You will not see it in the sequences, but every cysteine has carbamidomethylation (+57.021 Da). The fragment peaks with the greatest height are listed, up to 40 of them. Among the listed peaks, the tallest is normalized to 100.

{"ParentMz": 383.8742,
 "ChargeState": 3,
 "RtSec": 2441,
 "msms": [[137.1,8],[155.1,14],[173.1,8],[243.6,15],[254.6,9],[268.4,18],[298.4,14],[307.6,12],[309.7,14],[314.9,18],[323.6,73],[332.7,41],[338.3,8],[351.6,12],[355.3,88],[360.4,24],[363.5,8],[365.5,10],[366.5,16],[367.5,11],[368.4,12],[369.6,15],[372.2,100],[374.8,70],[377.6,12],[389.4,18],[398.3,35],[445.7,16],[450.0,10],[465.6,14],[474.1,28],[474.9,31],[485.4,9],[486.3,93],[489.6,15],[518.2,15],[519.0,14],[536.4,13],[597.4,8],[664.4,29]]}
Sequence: IHTPSQMGIR[Label:13C(6)15N(4)] (99%)
Modified residues: a heavy SILAC label on R10; Molecular formula: C42[13C]6H82N12[15N]4O14S; Monoisotopic mass: 1148.6000 Da; Mass error: +0.7 ppm; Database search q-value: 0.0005; Taxon: Staphylococcus aureus; Precursor neutral mass: 1148.601 Da; Order taken from the database: I1-P4, I9-R10
Peak assignments: 298.4 (y(2)) | 355.3 (y(3)) | 486.3 (y(4)) | 307.6 (y(5)^2+) | 351.6 (y(6)^2+) | 536.4 (b(5)) | 664.4 (b(6)) | 332.7 (b(6)^2+) | 398.3 (b(7)^2+) | 338.3 (y(3)-17) | 597.4 (y(5)-17) | 389.4 (b(7)-18^2+)

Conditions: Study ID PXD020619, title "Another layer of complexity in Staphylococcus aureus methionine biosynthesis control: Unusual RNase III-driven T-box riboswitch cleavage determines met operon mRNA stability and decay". Source species: Staphylococcus aureus subsp. aureus str. Newman. Protease used: trypsin. Fragmented by CID. Low-resolution MS/MS; allow 0.5 m/z on fragment masses.